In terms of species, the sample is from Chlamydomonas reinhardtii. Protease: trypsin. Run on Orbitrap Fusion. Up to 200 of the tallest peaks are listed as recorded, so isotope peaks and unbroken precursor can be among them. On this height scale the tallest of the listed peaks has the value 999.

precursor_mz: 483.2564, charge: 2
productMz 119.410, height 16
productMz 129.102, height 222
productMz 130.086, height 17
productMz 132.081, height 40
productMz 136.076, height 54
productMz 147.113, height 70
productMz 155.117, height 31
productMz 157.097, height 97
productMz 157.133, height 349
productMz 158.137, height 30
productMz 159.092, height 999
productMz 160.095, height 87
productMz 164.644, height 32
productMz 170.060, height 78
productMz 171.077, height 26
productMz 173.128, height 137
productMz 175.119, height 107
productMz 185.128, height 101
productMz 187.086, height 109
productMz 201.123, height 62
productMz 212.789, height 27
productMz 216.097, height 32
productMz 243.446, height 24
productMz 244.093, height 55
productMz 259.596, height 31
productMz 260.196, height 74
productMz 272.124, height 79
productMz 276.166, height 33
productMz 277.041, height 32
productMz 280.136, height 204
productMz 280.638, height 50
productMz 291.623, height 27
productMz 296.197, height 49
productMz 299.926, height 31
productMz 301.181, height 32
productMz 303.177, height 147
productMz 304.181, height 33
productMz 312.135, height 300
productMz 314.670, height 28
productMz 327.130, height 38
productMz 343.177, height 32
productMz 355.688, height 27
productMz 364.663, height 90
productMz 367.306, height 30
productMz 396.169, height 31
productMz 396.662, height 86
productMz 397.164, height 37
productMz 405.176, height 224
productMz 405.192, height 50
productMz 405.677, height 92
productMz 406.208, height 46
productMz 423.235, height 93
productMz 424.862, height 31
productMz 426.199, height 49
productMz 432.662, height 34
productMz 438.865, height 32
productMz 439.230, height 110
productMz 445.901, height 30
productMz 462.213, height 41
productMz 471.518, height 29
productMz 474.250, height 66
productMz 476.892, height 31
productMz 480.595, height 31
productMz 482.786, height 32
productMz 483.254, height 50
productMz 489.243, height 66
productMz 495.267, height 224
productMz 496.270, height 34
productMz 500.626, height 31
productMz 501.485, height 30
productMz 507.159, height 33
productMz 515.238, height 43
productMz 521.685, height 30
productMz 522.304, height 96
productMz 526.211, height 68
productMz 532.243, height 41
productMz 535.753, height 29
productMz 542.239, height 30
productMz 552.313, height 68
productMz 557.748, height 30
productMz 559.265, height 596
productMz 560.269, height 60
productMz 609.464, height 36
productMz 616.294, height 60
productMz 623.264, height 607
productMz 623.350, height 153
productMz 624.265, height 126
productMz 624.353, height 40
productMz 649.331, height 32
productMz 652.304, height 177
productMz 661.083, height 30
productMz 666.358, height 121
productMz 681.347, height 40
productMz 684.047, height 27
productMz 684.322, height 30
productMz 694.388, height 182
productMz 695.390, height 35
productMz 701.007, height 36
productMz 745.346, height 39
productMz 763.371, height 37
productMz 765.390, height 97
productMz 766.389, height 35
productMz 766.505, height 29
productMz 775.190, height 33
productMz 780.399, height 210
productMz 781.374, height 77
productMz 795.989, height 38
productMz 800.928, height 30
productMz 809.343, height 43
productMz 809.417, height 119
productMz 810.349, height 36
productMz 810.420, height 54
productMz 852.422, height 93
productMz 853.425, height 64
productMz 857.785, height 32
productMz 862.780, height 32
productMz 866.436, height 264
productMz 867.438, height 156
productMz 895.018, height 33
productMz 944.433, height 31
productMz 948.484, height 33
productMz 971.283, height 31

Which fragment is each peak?
175.119: y(1); 276.166: y(2); 423.235: y(3); 522.304: y(4); 623.350: y(5); 694.388: y(6); 809.417: y(7); 866.436: y(8); 157.097: b(2); 272.124: b(3); 406.208: y(3)-NH3; 303.177: y(5)-H2O 2+; 426.199: b(5)-H2O; 129.102: a(2); 474.250: precursor-H2O 2+; 483.254: precursor 2+; 624.353: y(5) iso1; 695.390: y(6) iso1; 810.420: y(7) iso1; 867.438: y(8) iso1

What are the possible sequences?
VGDATVFTR [99%]

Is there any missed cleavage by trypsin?
None.